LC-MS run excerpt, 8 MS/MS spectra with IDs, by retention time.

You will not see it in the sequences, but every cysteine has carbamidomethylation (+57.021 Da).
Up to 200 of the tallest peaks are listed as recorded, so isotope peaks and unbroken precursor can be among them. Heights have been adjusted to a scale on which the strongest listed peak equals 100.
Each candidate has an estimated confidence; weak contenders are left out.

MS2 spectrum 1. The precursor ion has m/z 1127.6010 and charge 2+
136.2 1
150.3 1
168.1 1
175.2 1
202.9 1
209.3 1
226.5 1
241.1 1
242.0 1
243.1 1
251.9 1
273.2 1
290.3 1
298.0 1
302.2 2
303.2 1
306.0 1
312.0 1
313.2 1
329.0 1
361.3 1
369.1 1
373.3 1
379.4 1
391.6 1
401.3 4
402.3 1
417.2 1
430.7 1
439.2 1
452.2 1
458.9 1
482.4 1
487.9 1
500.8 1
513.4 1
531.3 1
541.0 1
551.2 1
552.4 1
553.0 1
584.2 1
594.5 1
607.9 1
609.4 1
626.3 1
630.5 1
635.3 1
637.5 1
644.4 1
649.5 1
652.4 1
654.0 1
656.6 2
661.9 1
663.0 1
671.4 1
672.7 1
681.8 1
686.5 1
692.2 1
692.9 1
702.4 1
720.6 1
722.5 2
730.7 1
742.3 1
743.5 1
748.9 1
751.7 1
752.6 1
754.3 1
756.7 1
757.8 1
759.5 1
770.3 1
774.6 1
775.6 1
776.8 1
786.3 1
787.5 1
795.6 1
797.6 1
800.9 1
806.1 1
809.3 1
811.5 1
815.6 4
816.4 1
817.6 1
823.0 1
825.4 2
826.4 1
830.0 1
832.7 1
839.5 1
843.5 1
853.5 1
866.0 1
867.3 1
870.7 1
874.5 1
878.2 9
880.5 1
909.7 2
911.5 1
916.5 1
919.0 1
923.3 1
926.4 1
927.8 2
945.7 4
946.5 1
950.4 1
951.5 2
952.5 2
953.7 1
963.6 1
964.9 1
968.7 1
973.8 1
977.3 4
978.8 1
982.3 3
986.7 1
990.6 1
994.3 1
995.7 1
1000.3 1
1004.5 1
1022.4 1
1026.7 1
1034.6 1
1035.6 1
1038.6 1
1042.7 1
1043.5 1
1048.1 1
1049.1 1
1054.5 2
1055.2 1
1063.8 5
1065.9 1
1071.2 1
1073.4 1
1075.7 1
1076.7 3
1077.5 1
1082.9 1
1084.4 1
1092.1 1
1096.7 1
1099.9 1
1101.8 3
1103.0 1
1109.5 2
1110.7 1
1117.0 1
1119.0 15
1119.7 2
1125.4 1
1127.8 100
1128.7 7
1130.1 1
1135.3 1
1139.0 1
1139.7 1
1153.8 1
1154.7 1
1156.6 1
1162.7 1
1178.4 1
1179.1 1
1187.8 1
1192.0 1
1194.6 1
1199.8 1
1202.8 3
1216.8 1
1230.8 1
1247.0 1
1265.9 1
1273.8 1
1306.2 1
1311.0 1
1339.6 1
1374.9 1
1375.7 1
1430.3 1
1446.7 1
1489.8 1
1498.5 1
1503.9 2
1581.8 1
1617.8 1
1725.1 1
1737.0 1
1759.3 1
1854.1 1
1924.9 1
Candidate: AVMVVHNETATGVTSNIGAVRK
Confidence in the match: near certain
Ion assignments:
* 1119.0 = prec-18^2
* 878.2 = y17^2
* 401.3 = b4
* 977.3 = y19^2
* 945.7 = y9
* 1202.8 = y12
* 1101.8 = y11
* 302.2 = b3
* 927.8 = y18^2
* 1503.9 = y15
* 1054.5 = b21^2
* 1273.8 = y13
* 880.5 = b8
* 1617.8 = y16
* 1374.9 = y14
* 373.3 = a4
* 1034.6 = b10-18
* 946.5 = y9 isotope
* 1375.7 = y14 isotope
* 963.6 = b9-18
* 1153.8 = b11
* 1026.7 = y10-18
* 1737.0 = y17-18
* 482.4 = b5-18
* 402.3 = b4 isotope
* 609.4 = a6
* 1854.1 = y18
* 1725.1 = b17

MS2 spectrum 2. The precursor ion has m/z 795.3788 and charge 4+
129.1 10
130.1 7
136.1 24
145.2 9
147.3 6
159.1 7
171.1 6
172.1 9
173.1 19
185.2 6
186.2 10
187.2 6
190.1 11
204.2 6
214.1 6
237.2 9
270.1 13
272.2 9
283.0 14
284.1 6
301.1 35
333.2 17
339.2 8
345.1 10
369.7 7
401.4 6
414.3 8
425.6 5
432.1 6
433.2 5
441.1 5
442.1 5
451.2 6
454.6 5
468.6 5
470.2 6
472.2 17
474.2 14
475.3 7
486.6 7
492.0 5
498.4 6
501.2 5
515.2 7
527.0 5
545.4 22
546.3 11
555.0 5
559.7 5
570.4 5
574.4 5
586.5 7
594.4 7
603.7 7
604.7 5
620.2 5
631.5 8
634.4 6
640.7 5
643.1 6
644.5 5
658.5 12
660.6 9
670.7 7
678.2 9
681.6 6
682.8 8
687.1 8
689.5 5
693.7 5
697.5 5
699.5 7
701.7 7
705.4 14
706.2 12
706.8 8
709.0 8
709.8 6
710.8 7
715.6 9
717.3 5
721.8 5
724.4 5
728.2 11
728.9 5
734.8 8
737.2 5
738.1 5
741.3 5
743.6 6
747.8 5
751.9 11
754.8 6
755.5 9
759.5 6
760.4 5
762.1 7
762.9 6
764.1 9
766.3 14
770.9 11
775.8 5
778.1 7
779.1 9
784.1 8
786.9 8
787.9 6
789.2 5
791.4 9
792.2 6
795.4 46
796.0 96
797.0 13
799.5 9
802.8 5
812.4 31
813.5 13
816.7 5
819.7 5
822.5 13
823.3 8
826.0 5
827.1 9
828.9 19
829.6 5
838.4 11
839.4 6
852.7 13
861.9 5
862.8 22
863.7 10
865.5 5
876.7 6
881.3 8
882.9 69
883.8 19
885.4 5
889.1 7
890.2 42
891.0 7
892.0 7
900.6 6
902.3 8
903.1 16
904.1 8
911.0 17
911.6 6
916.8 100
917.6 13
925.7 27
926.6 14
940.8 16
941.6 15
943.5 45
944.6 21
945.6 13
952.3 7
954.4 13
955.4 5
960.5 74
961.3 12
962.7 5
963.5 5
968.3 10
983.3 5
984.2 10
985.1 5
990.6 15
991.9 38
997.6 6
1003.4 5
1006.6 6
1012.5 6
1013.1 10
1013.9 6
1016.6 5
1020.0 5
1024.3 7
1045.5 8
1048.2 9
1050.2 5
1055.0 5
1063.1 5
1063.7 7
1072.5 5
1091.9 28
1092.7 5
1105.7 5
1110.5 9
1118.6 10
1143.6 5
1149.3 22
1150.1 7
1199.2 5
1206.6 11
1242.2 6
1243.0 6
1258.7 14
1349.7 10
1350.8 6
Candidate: DGQMTYSVDGTGPNRHINYEPSTLAEGLR
Confidence in the match: near certain
Ion assignments:
* 916.8 = y25^3
* 960.5 = y26^3
* 882.9 = y24^3
* 943.5 = y9
* 301.1 = b3
* 1091.9 = y20^2
* 136.1 = imm Y
* 1149.3 = y21^2
* 545.4 = y5
* 944.6 = y9 isotope
* 173.1 = b2
* 766.3 = b7-17
* 474.2 = y4
* 270.1 = y2-18
* 658.5 = y6
* 345.1 = y3
* 1118.6 = b20^2
* 984.2 = y17^2
* 1349.7 = y12
* 432.1 = b4
* 759.5 = y7
* 1350.8 = y12 isotope
* 1072.5 = y10

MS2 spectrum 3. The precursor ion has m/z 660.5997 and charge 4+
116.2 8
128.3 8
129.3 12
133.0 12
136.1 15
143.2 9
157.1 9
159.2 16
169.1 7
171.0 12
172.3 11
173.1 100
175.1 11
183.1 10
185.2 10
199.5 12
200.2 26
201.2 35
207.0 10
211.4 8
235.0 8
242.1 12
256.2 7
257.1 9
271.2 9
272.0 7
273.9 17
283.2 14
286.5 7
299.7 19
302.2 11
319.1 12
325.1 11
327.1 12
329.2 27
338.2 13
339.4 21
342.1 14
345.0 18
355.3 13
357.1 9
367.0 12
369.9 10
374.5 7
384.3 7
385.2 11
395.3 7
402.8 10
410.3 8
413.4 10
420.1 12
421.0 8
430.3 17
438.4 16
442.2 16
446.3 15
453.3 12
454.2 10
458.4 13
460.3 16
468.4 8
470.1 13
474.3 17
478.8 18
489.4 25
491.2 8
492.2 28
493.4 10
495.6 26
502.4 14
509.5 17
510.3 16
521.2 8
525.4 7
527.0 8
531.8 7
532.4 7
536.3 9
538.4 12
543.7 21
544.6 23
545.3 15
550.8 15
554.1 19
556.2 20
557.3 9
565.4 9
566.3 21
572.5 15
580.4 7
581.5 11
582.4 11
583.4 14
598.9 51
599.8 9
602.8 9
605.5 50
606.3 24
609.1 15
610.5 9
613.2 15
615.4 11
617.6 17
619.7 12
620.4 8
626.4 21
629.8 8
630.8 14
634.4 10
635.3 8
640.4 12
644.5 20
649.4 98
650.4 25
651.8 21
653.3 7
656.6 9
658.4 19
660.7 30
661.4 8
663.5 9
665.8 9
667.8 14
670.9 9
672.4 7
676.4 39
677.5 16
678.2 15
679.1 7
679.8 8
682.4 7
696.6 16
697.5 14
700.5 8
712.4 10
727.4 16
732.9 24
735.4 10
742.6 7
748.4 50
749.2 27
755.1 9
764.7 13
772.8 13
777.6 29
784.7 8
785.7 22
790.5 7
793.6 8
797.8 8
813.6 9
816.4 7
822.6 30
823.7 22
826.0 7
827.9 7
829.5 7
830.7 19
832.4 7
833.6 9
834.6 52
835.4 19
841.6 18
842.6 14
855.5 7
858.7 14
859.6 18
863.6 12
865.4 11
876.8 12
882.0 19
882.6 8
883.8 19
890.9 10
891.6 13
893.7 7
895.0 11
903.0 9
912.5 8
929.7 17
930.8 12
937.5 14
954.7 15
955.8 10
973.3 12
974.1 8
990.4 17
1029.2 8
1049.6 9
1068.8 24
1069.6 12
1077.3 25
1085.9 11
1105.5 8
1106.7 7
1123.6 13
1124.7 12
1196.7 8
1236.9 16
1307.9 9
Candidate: QAAIAAGIPEKATAWGLNQVCGSGLR
Confidence in the match: very likely
Ion assignments:
* 173.1 = y3^2
* 649.4 = y6
* 748.4 = y7
* 749.2 = y7 isotope
* 200.2 = b2
* 650.4 = y6 isotope
* 489.4 = y5
* 859.6 = y16^2
* 990.4 = y9
* 159.2 = imm W
* 696.6 = b8
* 583.4 = b7
* 175.1 = y1
* 1029.2 = y19^2
* 882.6 = b18^2
* 793.6 = b9
* 384.3 = b4

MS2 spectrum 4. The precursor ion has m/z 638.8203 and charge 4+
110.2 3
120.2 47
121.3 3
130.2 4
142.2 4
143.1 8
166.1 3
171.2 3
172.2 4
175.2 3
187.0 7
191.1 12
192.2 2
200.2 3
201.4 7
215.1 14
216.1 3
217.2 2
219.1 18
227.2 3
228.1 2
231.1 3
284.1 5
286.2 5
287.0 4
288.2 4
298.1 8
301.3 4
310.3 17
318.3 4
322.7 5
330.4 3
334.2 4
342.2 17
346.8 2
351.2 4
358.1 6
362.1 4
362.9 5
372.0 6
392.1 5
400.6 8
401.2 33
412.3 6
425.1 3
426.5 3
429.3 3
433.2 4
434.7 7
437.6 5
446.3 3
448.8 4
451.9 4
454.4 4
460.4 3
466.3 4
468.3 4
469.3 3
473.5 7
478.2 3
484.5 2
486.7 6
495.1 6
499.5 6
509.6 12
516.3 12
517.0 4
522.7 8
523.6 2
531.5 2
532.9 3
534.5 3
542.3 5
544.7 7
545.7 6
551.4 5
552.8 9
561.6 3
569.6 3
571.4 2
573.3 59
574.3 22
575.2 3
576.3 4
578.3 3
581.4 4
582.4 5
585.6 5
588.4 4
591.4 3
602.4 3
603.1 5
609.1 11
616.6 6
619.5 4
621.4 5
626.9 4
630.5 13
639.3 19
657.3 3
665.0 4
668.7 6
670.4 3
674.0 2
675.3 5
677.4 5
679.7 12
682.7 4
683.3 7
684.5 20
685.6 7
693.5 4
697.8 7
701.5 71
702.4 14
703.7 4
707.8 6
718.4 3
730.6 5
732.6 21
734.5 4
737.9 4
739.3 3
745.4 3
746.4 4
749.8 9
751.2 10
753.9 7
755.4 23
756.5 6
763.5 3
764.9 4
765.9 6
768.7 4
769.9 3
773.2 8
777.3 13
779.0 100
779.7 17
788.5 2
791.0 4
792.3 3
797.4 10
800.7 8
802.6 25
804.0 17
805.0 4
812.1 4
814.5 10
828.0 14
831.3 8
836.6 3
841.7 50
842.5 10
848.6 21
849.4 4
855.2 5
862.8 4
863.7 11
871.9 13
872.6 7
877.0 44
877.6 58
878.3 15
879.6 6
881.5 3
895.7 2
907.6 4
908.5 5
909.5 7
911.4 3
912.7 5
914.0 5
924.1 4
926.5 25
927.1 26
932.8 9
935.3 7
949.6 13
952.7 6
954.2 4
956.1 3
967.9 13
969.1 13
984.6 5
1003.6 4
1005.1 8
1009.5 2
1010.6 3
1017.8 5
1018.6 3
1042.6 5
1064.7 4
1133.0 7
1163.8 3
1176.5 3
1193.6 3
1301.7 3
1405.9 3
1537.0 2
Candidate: FAAFIDRADREEMEAVQGDLLR
Confidence in the match: near certain
Ion assignments:
* 779.0 = y20^3
* 701.5 = y6
* 573.3 = y5
* 841.7 = b14^2
* 120.2 = imm F
* 877.0 = b15^2
* 401.2 = y3
* 926.5 = b16^2
* 802.6 = y21^3
* 755.4 = y19^3
* 574.3 = y5 isotope
* 219.1 = b2
* 702.4 = y6 isotope
* 777.3 = b13^2
* 516.3 = y4
* 191.1 = a2
* 679.7 = b18^3
* 800.7 = y7
* 400.6 = y7^2
* 175.2 = y1

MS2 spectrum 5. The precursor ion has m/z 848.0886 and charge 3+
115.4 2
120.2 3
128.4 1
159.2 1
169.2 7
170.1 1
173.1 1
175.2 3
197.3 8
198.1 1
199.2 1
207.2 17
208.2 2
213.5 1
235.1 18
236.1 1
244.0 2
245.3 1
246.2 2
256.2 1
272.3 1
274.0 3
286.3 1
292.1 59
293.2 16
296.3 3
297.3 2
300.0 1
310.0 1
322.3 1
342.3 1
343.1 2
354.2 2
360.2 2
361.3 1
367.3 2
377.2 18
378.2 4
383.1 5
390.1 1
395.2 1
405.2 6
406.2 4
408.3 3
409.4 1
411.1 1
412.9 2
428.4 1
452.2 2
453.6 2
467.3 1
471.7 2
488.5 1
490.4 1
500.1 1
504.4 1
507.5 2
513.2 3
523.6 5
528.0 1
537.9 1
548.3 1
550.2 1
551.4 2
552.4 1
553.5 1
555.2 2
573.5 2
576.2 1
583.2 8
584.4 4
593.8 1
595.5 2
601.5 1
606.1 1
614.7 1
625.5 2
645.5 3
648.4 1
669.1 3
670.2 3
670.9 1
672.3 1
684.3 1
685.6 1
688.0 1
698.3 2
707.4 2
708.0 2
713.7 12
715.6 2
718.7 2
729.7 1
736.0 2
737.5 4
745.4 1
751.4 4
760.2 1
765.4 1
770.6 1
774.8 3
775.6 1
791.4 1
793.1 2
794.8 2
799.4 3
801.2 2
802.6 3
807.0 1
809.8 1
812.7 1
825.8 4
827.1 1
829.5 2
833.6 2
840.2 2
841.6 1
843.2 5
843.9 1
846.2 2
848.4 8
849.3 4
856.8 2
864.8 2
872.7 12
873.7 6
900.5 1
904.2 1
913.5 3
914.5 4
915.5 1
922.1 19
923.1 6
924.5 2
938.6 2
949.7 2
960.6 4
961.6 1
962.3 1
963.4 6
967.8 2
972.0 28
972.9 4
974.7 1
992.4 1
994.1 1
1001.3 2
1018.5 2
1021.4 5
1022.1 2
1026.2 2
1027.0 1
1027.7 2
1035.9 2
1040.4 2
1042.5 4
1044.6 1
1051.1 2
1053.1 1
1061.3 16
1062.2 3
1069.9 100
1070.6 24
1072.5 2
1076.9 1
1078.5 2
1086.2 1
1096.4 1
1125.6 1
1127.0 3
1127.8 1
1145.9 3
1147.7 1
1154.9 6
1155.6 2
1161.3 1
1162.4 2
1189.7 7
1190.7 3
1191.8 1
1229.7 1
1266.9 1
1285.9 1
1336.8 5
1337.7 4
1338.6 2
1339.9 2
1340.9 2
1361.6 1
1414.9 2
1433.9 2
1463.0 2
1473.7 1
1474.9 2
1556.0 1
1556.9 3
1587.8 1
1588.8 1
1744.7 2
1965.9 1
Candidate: SFGLPVVVGVNHFFQDTDAEHAR
Confidence in the match: near certain
Ion assignments:
* 1069.9 = y19^2
* 292.1 = b3
* 922.1 = y16^2
* 235.1 = b2
* 377.2 = a4
* 207.2 = a2
* 1061.3 = y19-17^2
* 713.7 = y19^3
* 872.7 = b16^2 or y15^2
* 405.2 = b4
* 1154.9 = y21^2
* 383.1 = y3
* 737.5 = y12^2
* 1042.5 = y9
* 274.0 = b3-18
* 175.2 = y1
* 120.2 = imm F
* 246.2 = y2

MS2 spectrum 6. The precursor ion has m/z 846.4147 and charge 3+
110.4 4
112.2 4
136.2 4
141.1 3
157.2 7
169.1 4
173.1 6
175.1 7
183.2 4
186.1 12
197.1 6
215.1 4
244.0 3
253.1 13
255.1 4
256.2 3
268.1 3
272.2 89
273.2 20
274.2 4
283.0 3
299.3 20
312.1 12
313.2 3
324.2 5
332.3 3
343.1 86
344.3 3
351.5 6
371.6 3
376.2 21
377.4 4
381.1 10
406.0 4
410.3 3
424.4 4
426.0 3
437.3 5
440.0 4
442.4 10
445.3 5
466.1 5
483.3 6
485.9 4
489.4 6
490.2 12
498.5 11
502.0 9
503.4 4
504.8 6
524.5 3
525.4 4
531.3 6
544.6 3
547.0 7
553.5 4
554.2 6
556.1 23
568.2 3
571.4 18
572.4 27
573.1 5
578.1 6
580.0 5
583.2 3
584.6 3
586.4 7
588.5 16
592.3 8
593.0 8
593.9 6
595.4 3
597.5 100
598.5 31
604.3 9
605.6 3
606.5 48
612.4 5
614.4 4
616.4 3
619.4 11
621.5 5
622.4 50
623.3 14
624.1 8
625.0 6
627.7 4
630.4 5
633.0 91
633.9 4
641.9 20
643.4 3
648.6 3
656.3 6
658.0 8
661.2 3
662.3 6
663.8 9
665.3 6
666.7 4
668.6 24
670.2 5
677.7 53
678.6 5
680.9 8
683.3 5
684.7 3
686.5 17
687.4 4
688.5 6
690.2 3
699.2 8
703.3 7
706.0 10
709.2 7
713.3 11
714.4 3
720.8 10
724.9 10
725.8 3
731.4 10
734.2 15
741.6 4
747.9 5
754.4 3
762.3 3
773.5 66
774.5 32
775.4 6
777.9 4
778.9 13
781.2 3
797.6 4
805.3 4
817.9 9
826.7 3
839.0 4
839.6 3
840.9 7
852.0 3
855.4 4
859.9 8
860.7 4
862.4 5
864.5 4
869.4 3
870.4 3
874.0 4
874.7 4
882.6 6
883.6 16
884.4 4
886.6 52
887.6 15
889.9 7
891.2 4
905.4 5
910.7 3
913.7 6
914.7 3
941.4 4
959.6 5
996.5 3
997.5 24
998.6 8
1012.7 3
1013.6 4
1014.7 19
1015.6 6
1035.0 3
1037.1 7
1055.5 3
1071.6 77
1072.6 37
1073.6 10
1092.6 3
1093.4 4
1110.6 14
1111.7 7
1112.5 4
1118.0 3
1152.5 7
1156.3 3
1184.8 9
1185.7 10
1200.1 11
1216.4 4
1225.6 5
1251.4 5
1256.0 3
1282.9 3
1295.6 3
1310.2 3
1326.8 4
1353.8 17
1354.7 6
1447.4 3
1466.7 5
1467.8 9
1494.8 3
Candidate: HDAGPGSPYDLTAAIGQISDEVAPR
Confidence in the match: near certain
Ion assignments:
* 597.5 = b12-18^2
* 633.0 = b13-18^2
* 272.2 = y2
* 343.1 = y3
* 1071.6 = y10
* 773.5 = y7
* 677.7 = b14^2
* 886.6 = y8
* 622.4 = b7
* 606.5 = b12^2
* 1072.6 = y10 isotope
* 774.5 = y7 isotope
* 997.5 = b10
* 668.6 = b14-18^2
* 556.1 = b11^2
* 641.9 = b13^2
* 1014.7 = y9
* 571.4 = y5
* 1353.8 = b14
* 686.5 = y6
* 887.6 = y8 isotope
* 734.2 = b15^2
* 1110.6 = b11
* 623.3 = b7 isotope
* 253.1 = b2
* 619.4 = y12-18^2
* 724.9 = b15-18^2
* 442.4 = y4
* 663.8 = y13^2
* 604.3 = b7-18
* 1184.8 = y11
* 998.6 = b10 isotope
* 1111.7 = b11 isotope
* 175.1 = y1
* 1015.6 = y9 isotope
* 1354.7 = b14 isotope
* 324.2 = b3
* 1326.8 = y13
* 136.2 = imm Y
* 687.4 = y6 isotope
* 864.5 = b9-18

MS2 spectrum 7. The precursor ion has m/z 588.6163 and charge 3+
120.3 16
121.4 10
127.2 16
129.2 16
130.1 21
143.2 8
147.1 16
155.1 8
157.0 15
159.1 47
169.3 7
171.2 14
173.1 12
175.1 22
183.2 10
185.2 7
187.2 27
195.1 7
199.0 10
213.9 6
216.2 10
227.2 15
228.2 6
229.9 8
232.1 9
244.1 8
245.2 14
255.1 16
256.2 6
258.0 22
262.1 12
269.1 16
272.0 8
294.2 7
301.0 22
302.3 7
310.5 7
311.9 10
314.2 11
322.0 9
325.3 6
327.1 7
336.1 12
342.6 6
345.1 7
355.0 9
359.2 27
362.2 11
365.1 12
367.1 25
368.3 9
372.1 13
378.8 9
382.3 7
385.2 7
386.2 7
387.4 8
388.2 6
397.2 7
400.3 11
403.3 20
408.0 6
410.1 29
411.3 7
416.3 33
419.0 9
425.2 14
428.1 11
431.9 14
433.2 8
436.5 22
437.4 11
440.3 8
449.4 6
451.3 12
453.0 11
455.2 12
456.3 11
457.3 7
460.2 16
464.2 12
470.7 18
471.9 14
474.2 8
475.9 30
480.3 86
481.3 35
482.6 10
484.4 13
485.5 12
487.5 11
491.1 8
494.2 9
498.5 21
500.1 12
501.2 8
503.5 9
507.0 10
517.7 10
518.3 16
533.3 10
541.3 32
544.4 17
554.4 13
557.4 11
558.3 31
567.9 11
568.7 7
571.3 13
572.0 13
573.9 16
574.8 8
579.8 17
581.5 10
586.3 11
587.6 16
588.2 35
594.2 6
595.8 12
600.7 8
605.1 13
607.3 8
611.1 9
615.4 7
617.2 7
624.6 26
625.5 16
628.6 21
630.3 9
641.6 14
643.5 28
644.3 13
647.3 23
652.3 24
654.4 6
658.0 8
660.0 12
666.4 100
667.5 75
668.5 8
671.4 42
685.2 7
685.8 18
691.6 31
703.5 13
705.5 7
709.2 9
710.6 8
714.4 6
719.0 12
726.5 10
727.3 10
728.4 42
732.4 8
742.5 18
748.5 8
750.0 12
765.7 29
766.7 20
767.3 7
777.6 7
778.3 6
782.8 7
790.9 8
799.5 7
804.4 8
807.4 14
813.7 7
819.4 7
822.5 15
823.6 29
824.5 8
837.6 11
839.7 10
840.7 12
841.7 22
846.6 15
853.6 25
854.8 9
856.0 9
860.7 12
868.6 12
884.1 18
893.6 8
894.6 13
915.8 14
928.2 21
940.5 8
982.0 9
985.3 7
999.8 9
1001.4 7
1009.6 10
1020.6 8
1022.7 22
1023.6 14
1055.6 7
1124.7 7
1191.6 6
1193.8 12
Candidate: DAGGEAAAVEAGVWAFSR
Confidence in the match: near certain
Ion assignments:
* 666.4 = y5
* 480.3 = y4
* 159.1 = imm W
* 481.3 = y4 isotope
* 187.2 = b2
* 175.1 = y1
* 436.5 = b10^2
* 120.3 = imm F
* 822.5 = y7
* 216.2 = a3
* 244.1 = b3
* 893.6 = y8
* 748.5 = y6-17

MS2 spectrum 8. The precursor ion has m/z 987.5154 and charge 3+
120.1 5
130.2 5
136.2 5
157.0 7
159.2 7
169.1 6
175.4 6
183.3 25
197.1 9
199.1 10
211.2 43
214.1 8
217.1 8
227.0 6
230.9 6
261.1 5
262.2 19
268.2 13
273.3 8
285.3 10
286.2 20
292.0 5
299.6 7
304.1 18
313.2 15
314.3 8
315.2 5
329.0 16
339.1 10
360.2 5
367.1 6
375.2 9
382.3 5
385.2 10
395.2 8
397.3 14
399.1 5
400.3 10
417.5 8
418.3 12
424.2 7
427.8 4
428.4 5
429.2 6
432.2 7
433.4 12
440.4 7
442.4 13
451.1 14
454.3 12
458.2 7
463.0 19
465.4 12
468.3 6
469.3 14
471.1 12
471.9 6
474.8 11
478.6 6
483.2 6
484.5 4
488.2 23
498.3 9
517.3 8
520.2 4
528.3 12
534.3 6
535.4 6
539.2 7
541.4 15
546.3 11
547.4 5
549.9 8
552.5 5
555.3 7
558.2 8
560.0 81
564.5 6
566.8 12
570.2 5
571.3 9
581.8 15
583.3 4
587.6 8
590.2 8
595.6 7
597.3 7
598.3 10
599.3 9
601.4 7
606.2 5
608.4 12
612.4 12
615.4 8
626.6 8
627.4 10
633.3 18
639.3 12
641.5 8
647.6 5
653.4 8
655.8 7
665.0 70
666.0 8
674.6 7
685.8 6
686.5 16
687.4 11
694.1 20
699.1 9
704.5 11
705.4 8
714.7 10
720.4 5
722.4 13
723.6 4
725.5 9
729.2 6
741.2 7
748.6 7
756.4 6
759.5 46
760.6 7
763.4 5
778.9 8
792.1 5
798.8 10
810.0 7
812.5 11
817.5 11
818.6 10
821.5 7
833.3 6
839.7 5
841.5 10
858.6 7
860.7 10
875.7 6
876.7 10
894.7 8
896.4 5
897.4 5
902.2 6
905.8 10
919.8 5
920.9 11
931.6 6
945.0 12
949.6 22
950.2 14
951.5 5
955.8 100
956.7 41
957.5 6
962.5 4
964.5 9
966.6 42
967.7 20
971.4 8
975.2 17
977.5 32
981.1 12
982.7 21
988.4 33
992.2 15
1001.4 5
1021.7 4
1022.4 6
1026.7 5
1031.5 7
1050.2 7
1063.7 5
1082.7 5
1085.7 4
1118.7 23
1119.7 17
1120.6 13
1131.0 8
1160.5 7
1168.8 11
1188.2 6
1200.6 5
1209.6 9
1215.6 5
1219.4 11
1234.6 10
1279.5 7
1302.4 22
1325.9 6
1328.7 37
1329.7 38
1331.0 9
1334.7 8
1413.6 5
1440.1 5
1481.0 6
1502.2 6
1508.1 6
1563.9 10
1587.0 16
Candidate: SESFTVAILDVNVAGEPIYPVAEAIAER
Confidence in the match: very likely
Ion assignments:
* 955.8 = y9
* 560.0 = y10^2
* 665.0 = y12^2
* 759.5 = y7
* 956.7 = y9 isotope
* 1329.7 = y25^2 or b26^2
* 1328.7 = y12
* 1118.7 = y10
* 488.2 = y4
* 949.6 = y18^2
* 286.2 = b3-18 or y2-18
* 633.3 = b6-18
* 304.1 = y2 or b3
* 1119.7 = y10 isotope
* 451.1 = b4
* 722.4 = b7
* 199.1 = b2-18
* 841.5 = y8-17
* 375.2 = y3
* 217.1 = b2
* 858.6 = y8
* 760.6 = y7 isotope
* 534.3 = b5-18
* 120.1 = imm F
* 136.2 = imm Y

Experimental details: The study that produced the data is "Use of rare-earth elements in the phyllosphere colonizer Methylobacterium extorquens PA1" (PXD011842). Source organism: Methylorubrum extorquens PA1. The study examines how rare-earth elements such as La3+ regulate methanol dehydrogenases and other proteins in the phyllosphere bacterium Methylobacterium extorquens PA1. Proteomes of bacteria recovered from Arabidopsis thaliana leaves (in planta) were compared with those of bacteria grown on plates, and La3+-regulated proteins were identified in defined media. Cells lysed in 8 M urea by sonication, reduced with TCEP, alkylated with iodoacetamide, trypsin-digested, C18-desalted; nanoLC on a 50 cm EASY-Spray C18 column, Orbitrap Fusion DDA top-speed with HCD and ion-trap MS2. Recorded for this sample: strain: PA1; material: bacterial cells. Cleavage enzyme: trypsin. The spectra come from Orbitrap Fusion, and fragmentation was by HCD. Fragment m/z values are accurate only to about 0.5.